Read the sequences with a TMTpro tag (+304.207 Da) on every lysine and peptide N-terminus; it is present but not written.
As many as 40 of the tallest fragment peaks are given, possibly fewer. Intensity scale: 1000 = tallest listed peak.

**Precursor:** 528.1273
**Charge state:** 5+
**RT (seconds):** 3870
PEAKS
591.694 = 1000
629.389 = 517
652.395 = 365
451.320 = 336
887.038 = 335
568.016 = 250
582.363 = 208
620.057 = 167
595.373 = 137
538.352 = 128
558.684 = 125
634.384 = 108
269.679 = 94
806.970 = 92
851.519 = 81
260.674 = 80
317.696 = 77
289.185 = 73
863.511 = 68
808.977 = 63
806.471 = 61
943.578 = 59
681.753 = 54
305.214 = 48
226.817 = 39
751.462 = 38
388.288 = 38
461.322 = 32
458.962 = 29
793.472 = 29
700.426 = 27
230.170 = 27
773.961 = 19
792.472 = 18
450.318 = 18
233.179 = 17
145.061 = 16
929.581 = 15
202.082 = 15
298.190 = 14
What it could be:
* ALKEPARPMVAIVGGSK, probability 99%
Molecular formula: C100[13C]21H209N25[15N]6O30S; Monoisotopic mass: 2635.6029 Da; Explained intensity: 79%; Bond coverage: 9 of 16; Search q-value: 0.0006; Precursor neutral mass: 2635.600 Da
Peak identities: 145.061 int GS, 202.082 int GGS, 260.674 y2-H2O(2+), 269.679 y2(2+), 289.185 y3-H2O(2+), 298.190 y3(2+), 305.214 intact tag, 317.696 y4-H2O(2+), 451.320 y1, 458.962 b7(3+), 461.322 b3(2+), 538.352 y2, 568.016 b10(3+), 591.694 b11(3+), 595.373 y3, 629.389 b12(3+), 634.384 y4-H2O, 652.395 y4, 700.426 b15(3+), 751.462 y5, 793.472 b9-NH3(2+), 851.519 b10(2+), 887.038 b11(2+), 943.578 b12(2+)

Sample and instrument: Peptides were generated by digestion with trypsin. Note that the instrument was Orbitrap Fusion Lumos.